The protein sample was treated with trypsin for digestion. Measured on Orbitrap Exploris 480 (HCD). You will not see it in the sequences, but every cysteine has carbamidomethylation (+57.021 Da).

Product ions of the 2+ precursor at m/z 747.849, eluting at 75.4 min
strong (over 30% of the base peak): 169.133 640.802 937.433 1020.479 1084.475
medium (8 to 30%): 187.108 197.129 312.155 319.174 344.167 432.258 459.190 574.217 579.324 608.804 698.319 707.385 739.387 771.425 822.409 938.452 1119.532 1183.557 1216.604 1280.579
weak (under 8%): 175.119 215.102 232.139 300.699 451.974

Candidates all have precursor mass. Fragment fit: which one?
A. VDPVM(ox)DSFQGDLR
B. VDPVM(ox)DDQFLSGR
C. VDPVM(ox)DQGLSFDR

Final answer: B, VDPVM(ox)DDQFLSGR.

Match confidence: very high, 99%
What each peak is:
169.133	internal-PV-CO
175.119	y1+
187.108	a2+
197.129	internal-PV
215.102	b2+
232.139	y2+
312.155	b3+
319.174	y3+
432.258	y4+
459.190	internal-DPVM(ox)
574.217	internal-PVM(ox)DD
579.324	y5+
608.804	y11-CH4SO++
640.802	y11++
698.319	y12++
707.385	y6+
822.409	y7+
937.433	y8+
1020.479	y9-CH4SO+
1084.475	y9+
1183.557	y10+
1280.579	y11+